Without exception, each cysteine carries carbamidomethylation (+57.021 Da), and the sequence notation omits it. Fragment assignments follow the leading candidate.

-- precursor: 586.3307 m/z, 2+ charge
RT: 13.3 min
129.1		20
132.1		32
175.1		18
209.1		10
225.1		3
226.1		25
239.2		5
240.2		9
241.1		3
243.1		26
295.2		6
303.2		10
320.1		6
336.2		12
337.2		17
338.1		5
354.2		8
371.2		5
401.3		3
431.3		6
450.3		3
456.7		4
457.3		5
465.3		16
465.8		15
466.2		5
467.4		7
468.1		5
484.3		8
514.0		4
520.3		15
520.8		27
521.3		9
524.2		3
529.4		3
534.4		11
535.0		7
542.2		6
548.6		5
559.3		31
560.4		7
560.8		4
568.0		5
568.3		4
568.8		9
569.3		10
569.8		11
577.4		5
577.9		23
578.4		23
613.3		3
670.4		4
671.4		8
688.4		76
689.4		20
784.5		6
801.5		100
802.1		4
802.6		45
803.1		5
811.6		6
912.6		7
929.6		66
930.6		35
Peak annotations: {"175.1": "y1 +R", "303.2": "y2 +K", "431.3": "y3 +Q", "559.3": "y4 +Q", "688.4": "y5 +E", "801.5": "y6 +I", "401.3": "y6²⁺", "929.6": "y7 +K", "465.3": "y7²⁺", "529.4": "y8²⁺ +Q", "243.1": "b2 +NQ", "371.2": "b3 +K", "484.3": "b4 +I", "613.3": "b5 +E", "670.4": "y5-H2O", "671.4": "y5-NH3", "784.5": "y6-NH3", "912.6": "y7-NH3", "520.3": "y8-H2O²⁺", "225.1": "b2-H2O", "226.1": "b2-NH3", "354.2": "b3-NH3", "467.4": "b4-NH3", "577.4": "precursor-H2O²⁺", "560.4": "y4 13C", "689.4": "y5 13C", "930.6": "y7 13C"}
Assignment: NQKIEQQKR
Probability: 0.99
Mods: none; Elemental formula: C48H86N18O16; Calculated mass: 1170.6469 Da; Share of listed intensity explained: 58%; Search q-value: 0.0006; Neutral mass: 1170.647 Da; Order not fixed by the main ion series: none

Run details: This sample is of Chlamydomonas reinhardtii origin. Sample conditions: material: cells; genotype: expressing Venus-3xFLAG-tagged chloroplast protein; treatment: anti-FLAG affinity purification; medium: TP medium, air bubbling, 150 umol photons m-2 s-1 light; extract: FLAG pull-down eluate, in-gel tryptic digest. The digestion used trypsin. The instrument in this experiment was Orbitrap Fusion Lumos. MS2 resolution: low (0.5 m/z tolerance).